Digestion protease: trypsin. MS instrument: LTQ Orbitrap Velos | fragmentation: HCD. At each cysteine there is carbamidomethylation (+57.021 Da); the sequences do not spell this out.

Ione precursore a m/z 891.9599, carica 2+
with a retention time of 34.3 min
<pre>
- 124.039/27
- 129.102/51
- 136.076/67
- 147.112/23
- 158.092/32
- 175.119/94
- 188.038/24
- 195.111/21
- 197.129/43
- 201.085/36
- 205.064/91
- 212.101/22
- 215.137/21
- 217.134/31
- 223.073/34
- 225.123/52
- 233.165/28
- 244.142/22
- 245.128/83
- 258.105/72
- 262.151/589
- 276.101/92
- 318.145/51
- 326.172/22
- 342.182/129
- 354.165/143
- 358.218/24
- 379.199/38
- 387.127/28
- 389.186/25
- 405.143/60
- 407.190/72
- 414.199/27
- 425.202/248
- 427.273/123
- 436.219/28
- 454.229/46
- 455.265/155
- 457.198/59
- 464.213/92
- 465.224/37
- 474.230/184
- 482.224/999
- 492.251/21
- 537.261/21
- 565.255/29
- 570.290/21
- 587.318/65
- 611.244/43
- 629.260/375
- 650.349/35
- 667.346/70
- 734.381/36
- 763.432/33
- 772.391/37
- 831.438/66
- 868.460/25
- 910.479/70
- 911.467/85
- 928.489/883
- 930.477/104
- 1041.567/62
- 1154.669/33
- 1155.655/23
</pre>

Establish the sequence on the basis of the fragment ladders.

For the precursor at m/z 891.9599 in charge state 2+, the neutral mass is 1781.905 Da.

y series, read from the C-terminus, starting from water plus a proton (19.018):
y1 175.119: +156.101 = R
y2 262.151: +87.032 = S
y4 474.230: +212.079 = possibly D + P (order not shown)
y5 587.318: +113.088 = L/I
y6 734.381: +147.063 = F
y7 831.438: +97.057 = P
y8 928.489: +97.051 = P
y9 1041.567: +113.078 = L/I
Step from the last y ion to MH+: 741.35 = a stretch that the mass alone does not identify

The b ions, taken from the N-terminus, build up from a proton (1.007):
b? 225.123: +224.116 = a stretch that the mass alone does not identify
b? 354.165: +129.042 = E
b? 425.202: +71.037 = A
b? 482.224: +57.022 = G
b? 629.260: +147.036 = M(+15.99)

Given the precursor mass, the b ion at 629.260 and the y ion at 1041.567 break bonds that are 113.09 apart: L/I

What the steps support is [224.116 Da]EAGM(ox)LLPPFL[212.079 Da]SR; they leave the rest open. I and L are not distinguished.

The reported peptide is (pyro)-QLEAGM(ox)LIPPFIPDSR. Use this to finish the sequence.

- (pyro)-QL: calculated 224.116, observed 224.116
- PD: calculated 212.080, observed 212.079
The whole peptide comes to 1781.902 Da, against 1781.905 measured.

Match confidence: 99%
Explained peaks: {"y1-NH3": 158.09, "y1": 175.12, "int(PP)": 195.11, "a2": 197.13, "int(EA)": 201.09, "int(GM(ox))": 205.06, "int(PF-CO)": 217.13, "b2": 225.12, "y2-H2O": 244.14, "int(PF)": 245.13, "y2": 262.15, "int(AGM(ox))": 276.10, "int(GM(ox)L)": 318.15, "a3": 326.17, "int(PPF)": 342.18, "b3": 354.17, "int(AGM(ox)L)": 389.19, "int(EAGM(ox))": 405.14, "b4-H2O": 407.19, "b4": 425.20, "a5": 454.23, "int(IPPF)": 455.27, "b5-H2O": 464.21, "y4": 474.23, "b5": 482.22, "y5-NH3": 570.29, "y5": 587.32, "b6-H2O": 611.24, "b6": 629.26, "int(PPFIPD)": 667.35, "y6": 734.38, "y7": 831.44, "y8-H2O": 910.48, "y8-NH3": 911.47, "y8": 928.49, "y9": 1041.57}